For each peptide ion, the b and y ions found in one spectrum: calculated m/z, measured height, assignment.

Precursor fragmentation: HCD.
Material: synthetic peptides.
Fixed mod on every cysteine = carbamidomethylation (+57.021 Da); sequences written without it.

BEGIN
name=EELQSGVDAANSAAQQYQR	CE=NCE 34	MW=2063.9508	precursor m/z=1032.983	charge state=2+
|Mass|Int.|annotation|
|:---|:---|:---|
|175.119|30|y1|
|259.092|44|b2|
|303.178|8|y2|
|372.177|12|b3|
|466.241|17|y3|
|594.299|21|y4|
|722.358|25|y5|
|793.395|32|y6|
|864.432|19|y7|
|951.464|35|y8|
|968.461|12|y18^2|
|1065.507|50|y9|
|1136.544|55|y10|
|1207.581|49|y11|
|1322.608|100|y12|
|1421.677|21|y13|
|1478.698|44|y14|
|1565.730|56|y15|
END

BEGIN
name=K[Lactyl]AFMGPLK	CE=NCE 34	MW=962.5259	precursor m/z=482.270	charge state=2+
|Mass|Int.|annotation|
|:---|:---|:---|
|147.113|33|y1|
|260.197|7|y2|
|272.160|29|b2|
|273.159|2|y5^2|
|357.250|33|y3|
|382.212|1|y7^2|
|414.271|77|y4|
|419.229|43|b3|
|545.312|40|y5|
|550.269|2|b4|
|607.291|11|b5|
|692.380|100|y6|
|763.417|77|y7|
|817.428|4|b7|
END

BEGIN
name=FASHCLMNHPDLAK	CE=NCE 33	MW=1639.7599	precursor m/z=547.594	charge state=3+
|Mass|Int.|annotation|
|:---|:---|:---|
|147.113|57|y1|
|218.150|27|y2|
|219.113|32|b2|
|272.160|14|y5^2|
|306.145|4|b3|
|331.234|36|y3|
|340.690|7|y6^2|
|397.711|4|y7^2|
|443.204|9|b4|
|446.261|13|y4|
|463.232|5|y8^2|
|519.774|6|y9^2|
|543.314|100|y5|
|549.734|6|b9^2|
|598.260|2|b10^2|
|599.789|14|y10^2|
|603.234|9|b5|
|655.774|43|b11^2|
|668.318|26|y11^2|
|680.373|12|y6|
|711.834|31|y12^2|
|712.316|23|b12^2|
|716.318|19|b6|
|747.353|13|y13^2|
|747.834|16|b13^2|
|794.416|15|y7|
|847.359|11|b7|
|925.456|17|y8|
|961.402|26|b8|
|1038.540|16|y9|
|1098.461|9|b9|
|1198.571|28|y10|
END

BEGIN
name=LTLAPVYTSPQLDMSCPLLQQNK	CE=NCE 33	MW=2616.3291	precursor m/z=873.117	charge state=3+
|Mass|Int.|annotation|
|:---|:---|:---|
|147.113|10|y1|
|215.139|24|b2|
|261.156|18|y2|
|328.223|16|b3|
|389.214|14|y3|
|399.260|23|b4|
|420.751|18|y7^2|
|500.766|8|y8^2|
|517.273|25|y4|
|595.381|10|b6|
|630.357|32|y5|
|743.441|11|y6|
|758.445|6|b7|
|836.413|6|y14^2|
|840.494|100|y7|
|859.492|4|b8|
|946.524|7|b9|
|1000.524|28|y8|
|1087.556|38|y9|
|1171.636|5|b11|
|1218.597|14|y10|
|1333.624|23|y11|
|1399.747|4|b13|
|1446.708|12|y12|
|1671.819|10|y14|
END

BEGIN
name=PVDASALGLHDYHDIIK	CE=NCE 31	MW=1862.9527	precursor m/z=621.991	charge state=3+
|Mass|Int.|annotation|
|:---|:---|:---|
|147.113|100|y1|
|187.144|9|y3^2|
|197.128|90|b2|
|260.197|44|y2|
|312.155|75|b3|
|373.281|10|y3|
|383.193|22|b4|
|470.225|2|b5|
|481.259|4|b10^2|
|488.308|19|y4|
|577.304|13|y9^2|
|605.814|9|y10^2|
|625.367|7|y5|
|654.346|3|b7|
|662.356|10|y11^2|
|688.833|4|b13^2|
|697.875|4|y12^2|
|711.367|6|b8|
|741.391|35|y13^2|
|746.347|57|b14^2|
|776.910|29|y14^2|
|788.430|11|y6|
|824.451|6|b9|
|834.423|61|y15^2|
|859.431|2|b16^2|
|883.957|26|y16^2|
|903.457|29|y7|
|1040.516|29|y8|
|1076.537|7|b11|
|1210.621|28|y10|
|1239.600|5|b12|
END

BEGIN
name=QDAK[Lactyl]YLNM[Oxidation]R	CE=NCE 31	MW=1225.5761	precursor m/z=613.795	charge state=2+
|Mass|Int.|annotation|
|:---|:---|:---|
|175.119|65|y1|
|244.093|27|b2|
|315.130|74|b3|
|322.154|9|y2|
|339.658|3|b5^2|
|436.197|60|y3|
|515.246|17|b4|
|549.281|37|y4|
|712.345|100|y5|
|905.436|5|b7|
|912.461|11|y6|
|983.498|34|y7|
|1098.525|4|y8|
END